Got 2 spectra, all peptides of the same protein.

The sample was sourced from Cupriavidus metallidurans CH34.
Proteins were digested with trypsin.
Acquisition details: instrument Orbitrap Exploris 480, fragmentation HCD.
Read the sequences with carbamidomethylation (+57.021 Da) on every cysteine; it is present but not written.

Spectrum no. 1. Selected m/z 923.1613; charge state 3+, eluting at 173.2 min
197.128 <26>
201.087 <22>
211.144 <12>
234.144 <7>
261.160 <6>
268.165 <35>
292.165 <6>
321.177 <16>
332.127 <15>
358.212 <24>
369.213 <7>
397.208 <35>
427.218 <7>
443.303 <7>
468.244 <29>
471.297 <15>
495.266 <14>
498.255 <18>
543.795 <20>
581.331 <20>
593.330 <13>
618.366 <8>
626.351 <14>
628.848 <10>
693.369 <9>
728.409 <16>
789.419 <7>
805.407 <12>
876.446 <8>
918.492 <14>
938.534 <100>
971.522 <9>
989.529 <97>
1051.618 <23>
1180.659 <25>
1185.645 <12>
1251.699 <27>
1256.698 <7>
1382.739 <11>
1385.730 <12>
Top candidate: LSYKPTDLAPVAEMAELPLFLFSSK
Match probability: 99%
Other candidates: none close
Ions assigned:
  938.534 y8+
  989.529 b9+
  268.165 int(APV)
  397.208 int(DLAP)
  468.244 y4+
  1251.699 y11+
  197.128 int(PV)
  1180.659 y10+
  358.212 int(PLF)
  1051.618 y9+
  201.087 int(AE)
  543.795 b10++
  581.331 y5+
  498.255 int(PTDLA)
  321.177 y3+
  332.127 int(AEM)
  471.297 int(LPLF)
  495.266 b9++
  626.351 y11++
  918.492 b8+
  593.330 b11++
  211.144 int(LP)
  1385.730 b13+
  1185.645 b11+
  805.407 b7+
  1382.739 y12+
  628.848 b12++
  693.369 b13++
  971.522 b9-H2O+
  618.366 int(PLFLF)
  234.144 y2+
  427.218 int(PTDL)
  1256.698 b12+
  261.160 int(LF)
  292.165 int(YK)

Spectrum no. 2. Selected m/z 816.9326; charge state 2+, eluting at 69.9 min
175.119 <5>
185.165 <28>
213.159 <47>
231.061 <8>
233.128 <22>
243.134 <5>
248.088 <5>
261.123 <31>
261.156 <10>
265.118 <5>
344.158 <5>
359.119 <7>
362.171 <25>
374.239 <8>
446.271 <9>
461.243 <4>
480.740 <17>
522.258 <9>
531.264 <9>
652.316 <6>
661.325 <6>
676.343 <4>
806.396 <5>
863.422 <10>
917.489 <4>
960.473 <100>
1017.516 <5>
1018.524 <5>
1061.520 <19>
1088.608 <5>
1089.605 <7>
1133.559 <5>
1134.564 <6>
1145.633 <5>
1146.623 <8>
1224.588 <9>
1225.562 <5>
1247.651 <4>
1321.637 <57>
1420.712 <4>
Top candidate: VIVPYTPGGSTDTVAR
Match probability: 99%
Other candidates: none close
Ions assigned:
  960.473 y10+
  1321.637 y13+
  213.159 b2+
  261.123 int(PY)
  185.165 a2+
  362.171 int(PYT)
  233.128 int(PY-CO)
  1061.520 y11+
  480.740 y10++
  863.422 y9+
  446.271 y4+
  531.264 y11++
  1224.588 y12+
  522.258 y11-H2O++
  652.316 y13-H2O++
  661.325 y13++
  265.118 int(YT)
  806.396 y8+
  175.119 y1+
  344.158 int(PYT-H2O)
  461.243 int(VPYT)
  1420.712 y14+

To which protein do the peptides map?
Extra-cytoplasmic Solute Receptor (bug, Q1LGY3).

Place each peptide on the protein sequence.
VIVPYTPGGSTDTVAR (57-72), LSYKPTDLAPVAEMAELPLFLFSSK (130-154).

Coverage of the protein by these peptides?
Coverage = 41/345 residues = 12%.